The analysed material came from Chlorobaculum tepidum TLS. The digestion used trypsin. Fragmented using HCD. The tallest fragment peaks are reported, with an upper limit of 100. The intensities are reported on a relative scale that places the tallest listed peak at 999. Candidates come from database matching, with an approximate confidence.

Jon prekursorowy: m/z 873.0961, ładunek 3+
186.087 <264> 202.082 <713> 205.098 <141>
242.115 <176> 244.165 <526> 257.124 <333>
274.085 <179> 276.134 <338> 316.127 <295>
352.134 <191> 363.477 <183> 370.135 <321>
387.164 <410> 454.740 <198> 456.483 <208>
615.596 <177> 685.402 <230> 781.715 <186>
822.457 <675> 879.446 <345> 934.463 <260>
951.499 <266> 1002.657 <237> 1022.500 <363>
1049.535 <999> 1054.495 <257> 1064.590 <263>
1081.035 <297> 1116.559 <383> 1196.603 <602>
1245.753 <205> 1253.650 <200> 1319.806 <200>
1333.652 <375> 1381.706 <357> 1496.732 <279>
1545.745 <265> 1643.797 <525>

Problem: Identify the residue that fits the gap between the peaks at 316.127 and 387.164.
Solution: Spacing 71.037 -> alanine (A), residue mass 71.037.

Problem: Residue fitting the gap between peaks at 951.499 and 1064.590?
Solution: The match is leucine or isoleucine (L/I): gap 113.091, residue mass 113.084.

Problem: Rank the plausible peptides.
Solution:
1. NSNAAFQQLFDESTLEHRPSTPK	99%

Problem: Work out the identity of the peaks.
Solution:
186.09 int NA
202.08 b2
244.17 y2
257.12 int QQ
276.13 int FQ
316.13 b3
370.14 b4-17
387.16 b4
685.40 y6
822.46 y7
951.50 y8
1064.59 y9
1381.71 y12
1496.73 y13
1643.80 y14